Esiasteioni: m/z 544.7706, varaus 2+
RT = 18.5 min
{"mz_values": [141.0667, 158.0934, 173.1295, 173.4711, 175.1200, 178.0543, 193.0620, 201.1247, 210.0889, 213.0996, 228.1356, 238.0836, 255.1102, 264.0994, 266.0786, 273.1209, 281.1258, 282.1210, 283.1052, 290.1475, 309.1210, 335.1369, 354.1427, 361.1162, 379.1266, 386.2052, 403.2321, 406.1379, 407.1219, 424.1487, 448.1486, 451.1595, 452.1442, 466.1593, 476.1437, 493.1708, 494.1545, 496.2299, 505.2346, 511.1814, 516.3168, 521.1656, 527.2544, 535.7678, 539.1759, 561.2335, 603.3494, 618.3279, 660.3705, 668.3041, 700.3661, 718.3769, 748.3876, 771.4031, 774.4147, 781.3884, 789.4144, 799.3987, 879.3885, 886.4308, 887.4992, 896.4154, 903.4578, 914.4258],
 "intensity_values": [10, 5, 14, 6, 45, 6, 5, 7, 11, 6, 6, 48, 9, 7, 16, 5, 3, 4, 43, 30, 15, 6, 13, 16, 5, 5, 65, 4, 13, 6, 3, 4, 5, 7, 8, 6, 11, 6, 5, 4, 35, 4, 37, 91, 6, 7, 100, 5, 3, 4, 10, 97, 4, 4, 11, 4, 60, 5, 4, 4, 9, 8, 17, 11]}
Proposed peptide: (cam)-QNADSLLDR
Probability correct: 80%
Observed mass: 1087.527 Da
Fragment matches:
158.09: a1
173.13: SL-CO internal
175.12: y1
201.12: SL internal
273.12: y2-NH3
282.12: b2-H2O
283.11: b2-NH3
290.15: y2
354.14: b3-NH3
386.21: y3-NH3
403.23: y3
516.32: y4
535.77: precursor-H2O^2
603.35: y5
668.30: b6-H2O
700.37: y6-H2O
718.38: y6
771.40: y7-H2O
781.39: b7-H2O
789.41: y7
799.40: b7
886.43: y8-NH3
896.42: b8-H2O
903.46: y8
914.43: b8

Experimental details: The sample was prepared from Candidatus Kuenenia stuttgartensis. The sample: run type: fraction series; strain: CSTR1; material: cell extract; extract: size exclusion fraction F18 (0.5 mL); fraction: F18. Protease: trypsin. Spectra from Orbitrap Fusion, fragmentation method HCD.